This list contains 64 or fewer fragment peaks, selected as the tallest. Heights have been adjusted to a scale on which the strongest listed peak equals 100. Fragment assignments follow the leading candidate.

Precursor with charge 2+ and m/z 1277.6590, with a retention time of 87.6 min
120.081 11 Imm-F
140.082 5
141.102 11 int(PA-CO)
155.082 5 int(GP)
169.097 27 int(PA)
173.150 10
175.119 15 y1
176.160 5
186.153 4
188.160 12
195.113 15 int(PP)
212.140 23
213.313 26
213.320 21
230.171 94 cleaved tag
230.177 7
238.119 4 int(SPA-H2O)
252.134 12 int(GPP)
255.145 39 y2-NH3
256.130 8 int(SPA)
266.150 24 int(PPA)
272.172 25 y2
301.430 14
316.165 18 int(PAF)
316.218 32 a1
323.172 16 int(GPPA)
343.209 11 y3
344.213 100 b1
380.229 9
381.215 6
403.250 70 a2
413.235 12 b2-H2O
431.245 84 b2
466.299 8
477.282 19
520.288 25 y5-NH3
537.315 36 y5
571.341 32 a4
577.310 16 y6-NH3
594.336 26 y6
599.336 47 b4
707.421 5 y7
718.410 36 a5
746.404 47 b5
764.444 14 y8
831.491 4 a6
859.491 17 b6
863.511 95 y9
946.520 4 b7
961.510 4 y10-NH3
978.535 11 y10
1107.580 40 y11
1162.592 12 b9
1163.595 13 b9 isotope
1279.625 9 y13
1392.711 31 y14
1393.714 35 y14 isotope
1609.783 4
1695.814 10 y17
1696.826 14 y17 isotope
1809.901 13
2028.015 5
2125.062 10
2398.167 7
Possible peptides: {"(+229.16)-NSPAFLSTDLGDEDVGLGPPAPR": "99%"}
Modified residues: a TMT 6/10/11-plex tag on the N-terminus | Chemical formula: C109[13C]4H177N28[15N]O38 | Backbone bonds with an ion: 18 of 22 | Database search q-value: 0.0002 | Source protein: SH3 and multiple ankyrin repeat domains protein 2 (Shank2, Q80Z38) | Protein positions: 723-745 | Neutral mass: 2553.303 Da

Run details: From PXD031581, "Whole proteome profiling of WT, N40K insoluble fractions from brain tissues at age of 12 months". Species: Mus musculus. Recorded for this sample: run type: fraction series; material: hippocampus; time: 12 months of age; extract: RIPA-insoluble fraction (8 M urea, 2% SDS); tmt mix: wild type and N40K transgenic; fraction: 35. Cleaved with trypsin. Peptides were fragmented with HCD and the spectra were recorded on Q Exactive HF.